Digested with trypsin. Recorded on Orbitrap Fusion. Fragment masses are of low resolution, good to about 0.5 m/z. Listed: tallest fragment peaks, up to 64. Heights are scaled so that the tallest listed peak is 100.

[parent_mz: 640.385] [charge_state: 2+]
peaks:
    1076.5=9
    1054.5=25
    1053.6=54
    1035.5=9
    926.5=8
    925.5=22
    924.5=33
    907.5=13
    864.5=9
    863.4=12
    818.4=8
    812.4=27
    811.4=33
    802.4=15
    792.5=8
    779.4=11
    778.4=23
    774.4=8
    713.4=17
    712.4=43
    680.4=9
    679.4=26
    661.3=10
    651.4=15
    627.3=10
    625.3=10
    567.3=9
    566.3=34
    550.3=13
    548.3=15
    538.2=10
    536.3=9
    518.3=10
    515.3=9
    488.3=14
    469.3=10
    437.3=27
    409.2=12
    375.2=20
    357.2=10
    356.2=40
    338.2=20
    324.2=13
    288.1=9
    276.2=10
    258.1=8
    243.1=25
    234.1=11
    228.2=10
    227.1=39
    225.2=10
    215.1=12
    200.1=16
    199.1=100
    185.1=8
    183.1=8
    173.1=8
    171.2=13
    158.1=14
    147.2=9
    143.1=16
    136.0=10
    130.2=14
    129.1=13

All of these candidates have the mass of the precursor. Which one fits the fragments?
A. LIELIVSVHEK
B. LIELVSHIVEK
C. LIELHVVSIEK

B - LIELVSHIVEK.

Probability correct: 99%
Matched peaks:
- 199.1: a2
- 1053.6: y9
- 712.4: y6
- 356.2: b3
- 227.1: b2
- 924.5: y8
- 811.4: y7
- 1054.5: y9+i
- 925.5: y8+i
- 375.2: y3
- 338.2: b3-H2O
- 713.4: y6+i
- 488.3: y4
- 550.3: b5-H2O
- 129.1: y1-H2O
- 907.5: y8-NH3
- 625.3: y5
- 627.3: a6
- 469.3: b4
- 276.2: y2
- 147.2: y1
- 1035.5: y9-H2O
- 258.1: y2-H2O
- 792.5: b7
- 774.4: b7-H2O